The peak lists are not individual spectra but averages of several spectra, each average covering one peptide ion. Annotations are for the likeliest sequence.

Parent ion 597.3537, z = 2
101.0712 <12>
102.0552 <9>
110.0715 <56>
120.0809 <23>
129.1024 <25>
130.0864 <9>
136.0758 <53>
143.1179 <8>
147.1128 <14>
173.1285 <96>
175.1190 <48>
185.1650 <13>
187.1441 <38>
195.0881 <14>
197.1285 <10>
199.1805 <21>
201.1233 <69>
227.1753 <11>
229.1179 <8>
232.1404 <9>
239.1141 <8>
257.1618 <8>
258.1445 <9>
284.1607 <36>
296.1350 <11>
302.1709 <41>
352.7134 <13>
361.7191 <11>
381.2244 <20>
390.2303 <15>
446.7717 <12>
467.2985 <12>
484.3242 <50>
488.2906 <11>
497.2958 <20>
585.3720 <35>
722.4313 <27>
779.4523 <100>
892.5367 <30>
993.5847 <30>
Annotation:
175.1190 y(1) +R
484.3242 y(4) +PLV
585.3720 y(5) +T
722.4313 y(6) +H
361.7191 y(6)^2+
779.4523 y(7) +G
390.2303 y(7)^2+
892.5367 y(8) +I
446.7717 y(8)^2+
993.5847 y(9) +T
497.2958 y(9)^2+
201.1233 b(2) +SL
302.1709 b(3) +T
257.1618 y(2)-NH3
467.2985 y(4)-NH3
352.7134 y(6)-H2O^2+
381.2244 y(7)-H2O^2+
488.2906 y(9)-H2O^2+
284.1607 b(3)-H2O
173.1285 a(2)
195.0881 internal-GH
239.1141 internal-HT
296.1350 internal-GHT
110.0715 imm H
Best candidate: SLTIGHTPLVR
Certainty: 0.99
Modifications: none
Formula: C53H92N16O15
Monoisotopic mass: 1192.6928 Da
Matched intensity: 74%
Bonds covered: 7 of 10
Protein's organism: Escherichia coli
Order not fixed by the main ion series: S1-L2, P8-V10

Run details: Species of origin: Escherichia coli. How were the ions fragmented? By HCD.